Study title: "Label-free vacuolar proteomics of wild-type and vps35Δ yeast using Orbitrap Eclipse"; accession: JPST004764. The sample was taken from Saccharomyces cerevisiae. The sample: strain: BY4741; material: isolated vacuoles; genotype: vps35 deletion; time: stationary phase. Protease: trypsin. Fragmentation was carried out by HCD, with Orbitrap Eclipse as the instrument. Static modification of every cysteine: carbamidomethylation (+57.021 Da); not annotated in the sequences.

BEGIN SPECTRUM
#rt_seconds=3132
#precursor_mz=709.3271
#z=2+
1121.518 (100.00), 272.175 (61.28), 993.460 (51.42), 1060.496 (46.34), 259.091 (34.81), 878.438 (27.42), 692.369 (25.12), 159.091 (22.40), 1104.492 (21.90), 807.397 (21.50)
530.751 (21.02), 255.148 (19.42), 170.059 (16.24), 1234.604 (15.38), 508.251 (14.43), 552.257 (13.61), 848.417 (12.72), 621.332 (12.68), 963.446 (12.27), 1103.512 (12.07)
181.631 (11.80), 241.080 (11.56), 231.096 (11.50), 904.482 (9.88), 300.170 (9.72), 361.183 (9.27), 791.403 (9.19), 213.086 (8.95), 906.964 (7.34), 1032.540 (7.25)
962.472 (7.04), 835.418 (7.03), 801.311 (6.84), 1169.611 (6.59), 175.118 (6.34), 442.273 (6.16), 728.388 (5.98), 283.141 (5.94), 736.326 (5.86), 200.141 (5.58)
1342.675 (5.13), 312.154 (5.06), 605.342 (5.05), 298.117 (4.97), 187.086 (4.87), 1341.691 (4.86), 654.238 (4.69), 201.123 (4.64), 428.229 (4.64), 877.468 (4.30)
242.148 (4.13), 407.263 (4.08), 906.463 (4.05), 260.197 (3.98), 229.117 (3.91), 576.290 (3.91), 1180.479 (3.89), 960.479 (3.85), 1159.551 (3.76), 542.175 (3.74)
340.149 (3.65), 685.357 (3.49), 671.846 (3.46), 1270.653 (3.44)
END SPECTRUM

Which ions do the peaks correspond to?
1060.496 y8; 259.091 b2; 530.751 y8^2; 848.417 y6; 963.446 y7; 241.080 b2-H2O; 231.096 a2; 801.311 PDYYDF internal; 312.154 VPD internal; 654.238 PDYYD internal; 407.263 y3; 260.197 y2; 1159.551 y9; 340.149 b3-H2O; 685.357 y5

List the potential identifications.
1. EEVPDYYDFIK, probability 99%
Apparently also in the isolation window: WQEDLIATHQLGEYPLGR/3 at m/z 709.36, with 175.118 y1; 442.273 y4; 605.342 y5; 791.403 y7; 904.482 y8; 1032.540 y9; 1270.653 y11; 1341.691 y12